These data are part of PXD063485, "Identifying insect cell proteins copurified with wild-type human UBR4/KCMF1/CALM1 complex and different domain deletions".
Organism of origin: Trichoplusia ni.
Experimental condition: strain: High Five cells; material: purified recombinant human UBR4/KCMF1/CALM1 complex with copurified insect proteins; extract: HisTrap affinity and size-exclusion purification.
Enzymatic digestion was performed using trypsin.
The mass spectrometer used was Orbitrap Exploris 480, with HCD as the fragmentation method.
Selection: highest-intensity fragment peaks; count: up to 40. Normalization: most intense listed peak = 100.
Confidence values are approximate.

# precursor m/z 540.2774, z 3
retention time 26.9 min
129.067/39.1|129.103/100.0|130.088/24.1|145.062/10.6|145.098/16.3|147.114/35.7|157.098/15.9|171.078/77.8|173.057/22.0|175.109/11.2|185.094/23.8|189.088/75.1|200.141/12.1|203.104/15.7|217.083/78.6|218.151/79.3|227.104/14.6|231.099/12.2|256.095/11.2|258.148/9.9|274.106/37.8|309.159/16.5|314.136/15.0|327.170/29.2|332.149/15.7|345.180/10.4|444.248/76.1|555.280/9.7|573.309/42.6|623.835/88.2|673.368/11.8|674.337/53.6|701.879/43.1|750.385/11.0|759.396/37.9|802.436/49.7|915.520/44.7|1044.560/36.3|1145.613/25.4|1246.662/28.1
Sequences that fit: {"TDGVTTELKTEPEAK": "near certain, 99%"}
Elemental formula: C68H115N17O28 | Calculated mass: 1617.8097 Da | Error: +0.4 ppm | Share of listed intensity explained: 86% | Cleavages seen: 12 of 14 | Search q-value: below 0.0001 | From protein: SWI/SNF-related matrix-associated actin-dependent regulator of chromatin subfamily E member 1-like isoform X1 (LOC113500358, A0A7E5W8B8) | Protein positions: 429-443 | Order taken from the database: T10-E11, P12-E13
Marked peaks: y1 = 147.114 | y2 = 218.151 | y4 = 444.248 | y6 = 674.337 | y7 = 802.436 | y8 = 915.520 | y9 = 1044.560 | y10 = 1145.613 | y10²⁺ = 573.309 | y11 = 1246.662 | y11²⁺ = 623.835 | y12²⁺ = 673.368 | y13²⁺ = 701.879 | y14²⁺ = 759.396 | b2 = 217.083 | b3 = 274.106 | y1-H2O = 129.103 | y1-NH3 = 130.088 | y2-H2O = 200.141 | y5-H2O = 555.280 | y14-H2O²⁺ = 750.385 | b3-H2O = 256.095 | a2 = 189.088 | int(DG-CO) = 145.062 | int(GV) = 157.098 | int(DG) = 173.057 | int(TT-CO) = 175.109 | int(TT-H2O) = 185.094 | int(TT) = 203.104 | int(EP) = 227.104 | int(TE) = 231.099 | int(GVT) = 258.148 | int(TTE-H2O) = 314.136 | int(TTE) = 332.149